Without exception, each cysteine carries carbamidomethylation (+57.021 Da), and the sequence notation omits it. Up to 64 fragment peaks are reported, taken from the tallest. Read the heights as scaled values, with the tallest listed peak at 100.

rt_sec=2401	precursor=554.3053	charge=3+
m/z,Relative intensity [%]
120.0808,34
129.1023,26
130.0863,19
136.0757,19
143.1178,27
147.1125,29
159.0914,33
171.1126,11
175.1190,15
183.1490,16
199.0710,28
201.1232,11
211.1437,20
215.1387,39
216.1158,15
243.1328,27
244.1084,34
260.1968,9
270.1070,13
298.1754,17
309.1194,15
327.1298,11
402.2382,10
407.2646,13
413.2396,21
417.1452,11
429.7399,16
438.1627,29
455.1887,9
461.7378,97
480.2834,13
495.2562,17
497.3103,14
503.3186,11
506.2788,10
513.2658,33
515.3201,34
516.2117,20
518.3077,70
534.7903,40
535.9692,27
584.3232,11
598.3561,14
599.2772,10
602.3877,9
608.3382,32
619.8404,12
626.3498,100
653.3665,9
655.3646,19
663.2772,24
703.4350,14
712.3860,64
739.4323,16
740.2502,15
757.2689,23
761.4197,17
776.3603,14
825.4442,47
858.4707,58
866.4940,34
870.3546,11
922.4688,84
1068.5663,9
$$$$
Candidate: IPLSSQLPGDM(+15.99)VFIK [near certain]
Molecular formula: C76H125N17O22S; Theoretical neutral mass: 1659.8906 Da; Precursor error: +2.1 ppm; Matched intensity: 46%; Backbone bonds with an ion: 7 of 14; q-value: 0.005; Residues whose order the peaks leave open: I1-P2, L3-Q6, P8-D10, M11-V12
Interpreted peaks: imm F at 120.0808, y1-H2O at 129.1023, y1-NH3 at 130.0863, y1 at 147.1125, a2 at 183.1490, b2 at 211.1437, y2 at 260.1968, internal PGD at 270.1070, internal PLS at 298.1754, y3 at 407.2646, internal PGDM(+15.99) at 417.1452, y8-CH4SO++ at 429.7399, y8++ at 461.7378, b5-H2O at 480.2834, internal PLSSQ at 513.2658, internal PGDM(+15.99)V at 516.2117, a6 at 598.3561, b6-H2O at 608.3382, b6 at 626.3498, y5 at 653.3665, internal PGDM(+15.99)VF at 663.2772, b7 at 739.4323, y7-CH4SO at 761.4197, y8-CH4SO at 858.4707, y8 at 922.4688

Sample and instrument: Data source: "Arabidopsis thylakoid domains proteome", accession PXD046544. The sample analysed here came from Arabidopsis thaliana. The peptides result from digestion with trypsin. Fragment spectra were generated by HCD and measured on Q Exactive.